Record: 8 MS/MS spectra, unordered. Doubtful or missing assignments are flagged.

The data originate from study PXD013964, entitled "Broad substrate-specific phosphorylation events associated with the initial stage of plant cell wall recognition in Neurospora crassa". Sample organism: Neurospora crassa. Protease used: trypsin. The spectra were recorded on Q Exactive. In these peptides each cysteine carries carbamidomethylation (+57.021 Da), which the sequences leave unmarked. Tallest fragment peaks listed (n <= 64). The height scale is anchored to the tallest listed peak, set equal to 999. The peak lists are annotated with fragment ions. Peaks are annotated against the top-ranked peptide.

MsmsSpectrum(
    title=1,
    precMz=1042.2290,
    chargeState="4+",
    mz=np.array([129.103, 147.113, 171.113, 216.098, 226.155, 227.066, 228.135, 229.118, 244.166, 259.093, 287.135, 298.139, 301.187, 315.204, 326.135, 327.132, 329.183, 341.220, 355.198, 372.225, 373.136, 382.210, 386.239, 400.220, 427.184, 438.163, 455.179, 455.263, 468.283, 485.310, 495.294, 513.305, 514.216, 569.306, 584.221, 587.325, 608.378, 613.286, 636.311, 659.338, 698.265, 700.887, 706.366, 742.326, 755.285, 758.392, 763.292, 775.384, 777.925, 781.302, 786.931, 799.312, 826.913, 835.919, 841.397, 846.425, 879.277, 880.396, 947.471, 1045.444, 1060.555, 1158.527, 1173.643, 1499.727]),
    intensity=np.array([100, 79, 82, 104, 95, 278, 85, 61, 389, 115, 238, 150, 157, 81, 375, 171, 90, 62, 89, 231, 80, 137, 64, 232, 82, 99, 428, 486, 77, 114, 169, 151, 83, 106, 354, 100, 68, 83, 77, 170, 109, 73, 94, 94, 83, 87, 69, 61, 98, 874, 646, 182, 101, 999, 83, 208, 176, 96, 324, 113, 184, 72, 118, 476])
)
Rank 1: unassigned

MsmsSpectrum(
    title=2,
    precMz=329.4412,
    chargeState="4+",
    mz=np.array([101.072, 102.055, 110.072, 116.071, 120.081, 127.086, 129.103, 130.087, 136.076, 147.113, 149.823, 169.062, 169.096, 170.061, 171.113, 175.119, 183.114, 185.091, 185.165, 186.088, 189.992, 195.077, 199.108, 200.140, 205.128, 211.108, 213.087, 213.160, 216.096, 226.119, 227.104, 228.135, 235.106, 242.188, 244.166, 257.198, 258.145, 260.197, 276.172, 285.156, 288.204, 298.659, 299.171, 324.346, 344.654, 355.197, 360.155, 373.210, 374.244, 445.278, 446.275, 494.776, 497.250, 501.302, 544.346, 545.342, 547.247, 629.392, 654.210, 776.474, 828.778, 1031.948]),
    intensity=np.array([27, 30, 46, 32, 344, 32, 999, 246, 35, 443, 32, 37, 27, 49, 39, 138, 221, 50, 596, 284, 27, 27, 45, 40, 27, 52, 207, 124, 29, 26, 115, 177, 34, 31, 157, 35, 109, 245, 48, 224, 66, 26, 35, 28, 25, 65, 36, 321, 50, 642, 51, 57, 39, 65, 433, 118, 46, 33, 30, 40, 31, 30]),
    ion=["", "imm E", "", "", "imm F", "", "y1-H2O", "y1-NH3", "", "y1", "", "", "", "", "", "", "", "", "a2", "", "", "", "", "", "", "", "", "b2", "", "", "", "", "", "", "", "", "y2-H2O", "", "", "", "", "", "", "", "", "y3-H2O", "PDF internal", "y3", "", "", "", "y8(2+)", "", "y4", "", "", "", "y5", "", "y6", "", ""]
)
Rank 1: VLNPDFKKPEK
Confidence: 99%
Cleavages seen: 7 of 10

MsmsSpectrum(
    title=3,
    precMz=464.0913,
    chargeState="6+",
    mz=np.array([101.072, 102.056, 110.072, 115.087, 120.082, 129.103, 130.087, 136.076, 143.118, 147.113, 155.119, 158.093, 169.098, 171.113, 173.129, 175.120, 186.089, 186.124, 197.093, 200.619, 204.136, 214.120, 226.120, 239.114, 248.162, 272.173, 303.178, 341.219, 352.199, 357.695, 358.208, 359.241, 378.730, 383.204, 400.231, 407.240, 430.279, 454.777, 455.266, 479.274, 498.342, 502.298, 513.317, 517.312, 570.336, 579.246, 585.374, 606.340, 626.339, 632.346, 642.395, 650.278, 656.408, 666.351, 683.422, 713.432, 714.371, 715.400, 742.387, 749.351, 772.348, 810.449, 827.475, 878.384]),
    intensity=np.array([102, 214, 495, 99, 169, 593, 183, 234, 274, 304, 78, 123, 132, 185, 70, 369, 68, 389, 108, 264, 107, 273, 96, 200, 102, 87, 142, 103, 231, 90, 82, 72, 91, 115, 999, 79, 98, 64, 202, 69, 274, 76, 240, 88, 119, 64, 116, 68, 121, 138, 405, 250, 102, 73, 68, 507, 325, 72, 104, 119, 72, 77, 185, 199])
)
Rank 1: unassigned

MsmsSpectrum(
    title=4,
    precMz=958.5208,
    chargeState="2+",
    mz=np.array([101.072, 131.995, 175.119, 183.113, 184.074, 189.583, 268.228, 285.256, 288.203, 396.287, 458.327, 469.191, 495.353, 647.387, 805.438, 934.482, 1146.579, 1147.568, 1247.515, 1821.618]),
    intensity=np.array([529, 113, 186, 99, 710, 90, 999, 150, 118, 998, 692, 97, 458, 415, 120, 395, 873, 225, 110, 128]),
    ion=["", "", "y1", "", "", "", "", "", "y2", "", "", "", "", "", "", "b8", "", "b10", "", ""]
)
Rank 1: NRTVYSNVVNDGIVPLR
Confidence: 80%

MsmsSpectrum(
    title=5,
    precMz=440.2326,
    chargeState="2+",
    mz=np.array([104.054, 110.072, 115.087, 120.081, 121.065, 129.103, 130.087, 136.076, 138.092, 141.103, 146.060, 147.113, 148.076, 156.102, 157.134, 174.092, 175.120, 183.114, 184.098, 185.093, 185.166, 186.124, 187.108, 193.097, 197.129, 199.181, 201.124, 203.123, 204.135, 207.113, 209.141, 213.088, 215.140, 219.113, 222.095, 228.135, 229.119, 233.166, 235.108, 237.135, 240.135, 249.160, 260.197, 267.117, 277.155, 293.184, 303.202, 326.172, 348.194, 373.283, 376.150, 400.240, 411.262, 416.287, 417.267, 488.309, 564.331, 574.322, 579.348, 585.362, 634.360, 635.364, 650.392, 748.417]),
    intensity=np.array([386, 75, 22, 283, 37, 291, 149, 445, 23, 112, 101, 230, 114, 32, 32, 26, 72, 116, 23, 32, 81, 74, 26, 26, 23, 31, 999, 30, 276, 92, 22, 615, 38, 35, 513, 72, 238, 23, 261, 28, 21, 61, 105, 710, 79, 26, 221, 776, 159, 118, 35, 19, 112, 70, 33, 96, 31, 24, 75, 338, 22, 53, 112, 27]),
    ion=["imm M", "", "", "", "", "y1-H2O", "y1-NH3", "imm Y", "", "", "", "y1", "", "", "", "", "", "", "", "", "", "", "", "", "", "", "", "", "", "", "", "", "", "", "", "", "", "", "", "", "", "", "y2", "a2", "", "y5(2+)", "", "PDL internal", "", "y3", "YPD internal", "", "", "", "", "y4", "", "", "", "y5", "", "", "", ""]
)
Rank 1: MYPDLLK
Confidence: 90%
Cleavages seen: 5 of 6

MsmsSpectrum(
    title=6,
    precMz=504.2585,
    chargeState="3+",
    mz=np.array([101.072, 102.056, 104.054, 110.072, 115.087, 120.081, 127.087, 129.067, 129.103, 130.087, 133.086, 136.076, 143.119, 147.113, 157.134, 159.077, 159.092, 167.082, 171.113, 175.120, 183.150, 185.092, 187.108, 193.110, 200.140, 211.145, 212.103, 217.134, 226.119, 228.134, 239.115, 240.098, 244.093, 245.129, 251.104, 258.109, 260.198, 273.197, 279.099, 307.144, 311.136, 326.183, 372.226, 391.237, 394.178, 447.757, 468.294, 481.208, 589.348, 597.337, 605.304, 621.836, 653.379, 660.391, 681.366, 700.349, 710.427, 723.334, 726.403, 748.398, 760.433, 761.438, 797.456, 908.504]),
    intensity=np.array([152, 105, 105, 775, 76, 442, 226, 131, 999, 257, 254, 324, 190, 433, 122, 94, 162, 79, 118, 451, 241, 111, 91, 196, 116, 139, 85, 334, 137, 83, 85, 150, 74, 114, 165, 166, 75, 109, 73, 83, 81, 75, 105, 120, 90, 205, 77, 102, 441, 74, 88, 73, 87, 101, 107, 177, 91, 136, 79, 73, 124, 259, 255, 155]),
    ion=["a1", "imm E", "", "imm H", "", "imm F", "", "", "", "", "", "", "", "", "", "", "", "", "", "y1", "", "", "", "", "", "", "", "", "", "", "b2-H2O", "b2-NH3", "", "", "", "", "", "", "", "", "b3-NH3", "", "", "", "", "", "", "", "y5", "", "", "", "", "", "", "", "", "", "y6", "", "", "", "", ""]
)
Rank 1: QQAINETHPFGIR
Confidence: 60%
Other possibilities: AAKNGTDSDLFMIK [15%]
More than one peptide fits the precursor and some of the fragments.

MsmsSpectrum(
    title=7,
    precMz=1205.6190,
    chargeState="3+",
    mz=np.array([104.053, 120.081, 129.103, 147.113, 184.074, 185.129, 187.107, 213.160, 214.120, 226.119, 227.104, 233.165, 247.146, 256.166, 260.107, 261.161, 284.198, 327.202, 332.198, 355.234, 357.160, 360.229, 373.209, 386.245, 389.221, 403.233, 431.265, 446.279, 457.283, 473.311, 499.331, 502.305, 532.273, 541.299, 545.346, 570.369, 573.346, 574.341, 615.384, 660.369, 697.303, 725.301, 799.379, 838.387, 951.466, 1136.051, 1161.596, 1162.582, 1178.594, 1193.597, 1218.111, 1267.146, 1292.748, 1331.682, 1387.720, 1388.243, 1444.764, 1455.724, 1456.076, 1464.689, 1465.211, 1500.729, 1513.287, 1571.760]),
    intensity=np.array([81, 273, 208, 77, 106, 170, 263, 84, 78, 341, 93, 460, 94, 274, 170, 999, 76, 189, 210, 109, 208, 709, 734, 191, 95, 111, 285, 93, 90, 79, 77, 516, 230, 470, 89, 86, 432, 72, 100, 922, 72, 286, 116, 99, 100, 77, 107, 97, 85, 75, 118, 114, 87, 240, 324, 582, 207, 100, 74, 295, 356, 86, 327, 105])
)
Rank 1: unidentified

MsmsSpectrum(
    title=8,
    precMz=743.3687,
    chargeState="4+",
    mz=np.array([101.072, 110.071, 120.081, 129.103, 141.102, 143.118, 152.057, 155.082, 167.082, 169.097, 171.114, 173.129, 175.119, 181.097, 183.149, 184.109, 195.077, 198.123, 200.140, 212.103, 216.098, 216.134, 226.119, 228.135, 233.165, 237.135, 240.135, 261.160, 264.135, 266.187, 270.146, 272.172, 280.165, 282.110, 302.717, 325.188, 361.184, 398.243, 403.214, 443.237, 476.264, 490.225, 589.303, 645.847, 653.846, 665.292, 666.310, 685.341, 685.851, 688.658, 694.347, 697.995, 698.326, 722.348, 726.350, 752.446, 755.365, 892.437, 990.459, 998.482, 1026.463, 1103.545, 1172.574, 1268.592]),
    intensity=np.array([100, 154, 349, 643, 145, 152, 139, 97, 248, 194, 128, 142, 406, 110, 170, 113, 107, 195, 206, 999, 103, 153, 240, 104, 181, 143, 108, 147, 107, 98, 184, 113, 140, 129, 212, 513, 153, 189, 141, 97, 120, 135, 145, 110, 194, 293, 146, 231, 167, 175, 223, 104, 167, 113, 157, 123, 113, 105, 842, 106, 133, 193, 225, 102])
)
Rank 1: none found